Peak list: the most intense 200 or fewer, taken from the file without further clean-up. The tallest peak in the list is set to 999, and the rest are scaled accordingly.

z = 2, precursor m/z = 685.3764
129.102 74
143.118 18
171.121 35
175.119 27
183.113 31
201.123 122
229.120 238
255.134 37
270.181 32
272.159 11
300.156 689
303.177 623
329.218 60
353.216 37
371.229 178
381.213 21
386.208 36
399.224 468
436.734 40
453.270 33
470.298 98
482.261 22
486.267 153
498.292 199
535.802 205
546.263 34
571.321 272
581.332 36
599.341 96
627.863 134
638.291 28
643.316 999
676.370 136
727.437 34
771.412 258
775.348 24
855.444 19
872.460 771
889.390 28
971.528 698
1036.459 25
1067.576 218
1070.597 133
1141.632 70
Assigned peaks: 175.119 -> y1, 303.177 -> y2, 546.263 -> y5, 643.316 -> y6, 771.412 -> y7, 386.208 -> y7²⁺, 872.460 -> y8, 436.734 -> y8²⁺, 971.528 -> y9, 486.267 -> y9²⁺, 1070.597 -> y10, 535.802 -> y10²⁺, 1141.632 -> y11, 571.321 -> y11²⁺, 627.863 -> y12²⁺, 229.120 -> b2, 300.156 -> b3, 399.224 -> b4, 498.292 -> b5, 599.341 -> b6, 727.437 -> b7, 1067.576 -> b11, 381.213 -> b4-H2O, 581.332 -> b6-H2O, 201.123 -> a2, 272.159 -> a3, 371.229 -> a4, 470.298 -> a5, 676.370 -> parent-H2O²⁺, 270.181 -> AVV internal, 329.218 -> VTK internal
Proposed sequence: N[+0.9840]LAVVTKPGADQR
Conf.: 0.99
Could also be: none close
Modified residues: deamidation on N1
Chemical formula: C58H100N18O20
Calculated monoisotopic mass: 1368.7361 Da
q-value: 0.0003
Observed mass: 1368.738 Da
Order not fixed by the main ion series: G9-D11

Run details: The sample is from Paramecium triaurelia. Conditions of this sample: strain: 51; material: whole cells; time: about 1.5 h before onset of autogamy; extract: anti-FLAG immunoprecipitation. The enzyme used for digestion was trypsin. Note that the instrument was LTQ Orbitrap Elite.